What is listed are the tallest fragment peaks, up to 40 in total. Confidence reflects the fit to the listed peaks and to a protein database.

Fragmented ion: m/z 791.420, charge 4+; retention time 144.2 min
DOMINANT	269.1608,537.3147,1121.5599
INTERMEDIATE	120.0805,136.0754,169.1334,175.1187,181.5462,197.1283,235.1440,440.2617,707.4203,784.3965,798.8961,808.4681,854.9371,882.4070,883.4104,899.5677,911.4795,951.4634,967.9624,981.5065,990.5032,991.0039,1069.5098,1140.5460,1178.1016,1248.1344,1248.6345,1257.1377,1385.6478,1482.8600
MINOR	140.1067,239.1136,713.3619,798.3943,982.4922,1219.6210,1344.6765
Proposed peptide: VYEGERPLTK[+56.0262]DNHLLGTFDLTGIPPAPR - 0.35
Labelled peaks: {"y1+": 175.1187, "y4+": 440.2617, "y5+": 537.3147, "y5++": 269.1608, "y7+": 707.4203, "y8+": 808.4681, "b11+": 1344.6765, "b13++": 798.3943, "b14++": 854.9371, "b15++": 911.4795, "b19++": 1121.5599, "b20++": 1178.1016, "b22++": 1257.1377, "b17-H2O++": 981.5065, "b21-H2O++": 1219.6210, "b22-H2O++": 1248.1344, "b22-NH3++": 1248.6345, "a2+": 235.1440, "F immonium": 120.0805, "Y immonium": 136.0754, "b13++ M+1": 798.8961}

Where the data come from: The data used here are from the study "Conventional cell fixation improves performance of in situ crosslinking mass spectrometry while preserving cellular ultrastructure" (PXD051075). The study's record names Escherichia coli and Homo sapiens. Sample conditions: strain: A549; material: cells; treatment: no fixation; dose: 1 mM labeling reagent; time: 30 min labeling; medium: Ham's F-12K with 10% FBS. Digestion enzyme: trypsin. Acquired on Orbitrap Eclipse with HCD.